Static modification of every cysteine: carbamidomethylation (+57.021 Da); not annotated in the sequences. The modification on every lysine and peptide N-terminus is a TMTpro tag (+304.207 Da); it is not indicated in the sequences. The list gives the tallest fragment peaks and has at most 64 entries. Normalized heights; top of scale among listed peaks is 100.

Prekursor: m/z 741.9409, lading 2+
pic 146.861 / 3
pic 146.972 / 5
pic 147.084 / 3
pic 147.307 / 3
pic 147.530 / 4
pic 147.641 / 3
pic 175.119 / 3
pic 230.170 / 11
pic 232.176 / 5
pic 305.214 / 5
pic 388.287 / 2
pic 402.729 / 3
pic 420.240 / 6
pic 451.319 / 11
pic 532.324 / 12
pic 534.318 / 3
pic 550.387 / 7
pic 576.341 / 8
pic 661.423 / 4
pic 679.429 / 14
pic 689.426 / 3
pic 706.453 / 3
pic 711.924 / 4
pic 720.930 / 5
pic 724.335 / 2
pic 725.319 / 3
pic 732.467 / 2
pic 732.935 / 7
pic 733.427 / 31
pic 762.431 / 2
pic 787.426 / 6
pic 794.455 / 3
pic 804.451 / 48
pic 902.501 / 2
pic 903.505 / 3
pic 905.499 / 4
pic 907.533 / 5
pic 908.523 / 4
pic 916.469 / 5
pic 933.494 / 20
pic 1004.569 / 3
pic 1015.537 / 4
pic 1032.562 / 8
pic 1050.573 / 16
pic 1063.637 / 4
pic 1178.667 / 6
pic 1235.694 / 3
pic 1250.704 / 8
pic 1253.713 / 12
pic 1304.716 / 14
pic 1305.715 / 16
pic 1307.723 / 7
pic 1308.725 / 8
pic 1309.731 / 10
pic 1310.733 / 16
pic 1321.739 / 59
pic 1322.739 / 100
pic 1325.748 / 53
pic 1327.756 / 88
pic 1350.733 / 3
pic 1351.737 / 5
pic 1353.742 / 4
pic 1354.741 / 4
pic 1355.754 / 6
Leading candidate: DRLDEVK - 0.99
Mods: only the fixed ones; Intensity explained: 30%; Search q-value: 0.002; Protein: Apolipoprotein E (APOE, P02649); Residues: 245-251
Peak annotations:
pic 146.861 / 3 "?"
pic 146.972 / 5 "?"
pic 147.084 / 3 "?"
pic 147.307 / 3 "?"
pic 147.530 / 4 "?"
pic 147.641 / 3 "?"
pic 175.119 / 3 "?"
pic 230.170 / 11 "?"
pic 232.176 / 5 "?"
pic 305.214 / 5 "whole tag"
pic 388.287 / 2 "?"
pic 402.729 / 3 "b4^2+"
pic 420.240 / 6 "b1"
pic 451.319 / 11 "y1"
pic 532.324 / 12 "y6^2+"
pic 534.318 / 3 "?"
pic 550.387 / 7 "y2"
pic 576.341 / 8 "b2"
pic 661.423 / 4 "a3"
pic 679.429 / 14 "y3"
pic 689.426 / 3 "b3"
pic 706.453 / 3 "?"
pic 711.924 / 4 "?"
pic 720.930 / 5 "?"
pic 724.335 / 2 "?"
pic 725.319 / 3 "?"
pic 732.467 / 2 "?"
pic 732.935 / 7 "prec-18^2+"
pic 733.427 / 31 "prec-17^2+"
pic 762.431 / 2 "?"
pic 787.426 / 6 "b4-17"
pic 794.455 / 3 "y4"
pic 804.451 / 48 "b4"
pic 902.501 / 2 "?"
pic 903.505 / 3 "?"
pic 905.499 / 4 "a5"
pic 907.533 / 5 "y5"
pic 908.523 / 4 "?"
pic 916.469 / 5 "b5-17"
pic 933.494 / 20 "b5"
pic 1004.569 / 3 "a6"
pic 1015.537 / 4 "b6-17"
pic 1032.562 / 8 "b6"
pic 1050.573 / 16 "?"
pic 1063.637 / 4 "y6"
pic 1178.667 / 6 "?"
pic 1235.694 / 3 "?"
pic 1250.704 / 8 "?"
pic 1253.713 / 12 "?"
pic 1304.716 / 14 "?"
pic 1305.715 / 16 "?"
pic 1307.723 / 7 "?"
pic 1308.725 / 8 "?"
pic 1309.731 / 10 "?"
pic 1310.733 / 16 "?"
pic 1321.739 / 59 "?"
pic 1322.739 / 100 "?"
pic 1325.748 / 53 "?"
pic 1327.756 / 88 "?"
pic 1350.733 / 3 "?"
pic 1351.737 / 5 "?"
pic 1353.742 / 4 "?"
pic 1354.741 / 4 "?"
pic 1355.754 / 6 "?"

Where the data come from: The biological source of the sample is Homo sapiens. Enzyme used for proteolysis: trypsin. The fragmentation method was HCD, and the measurements were made on Orbitrap Exploris 480.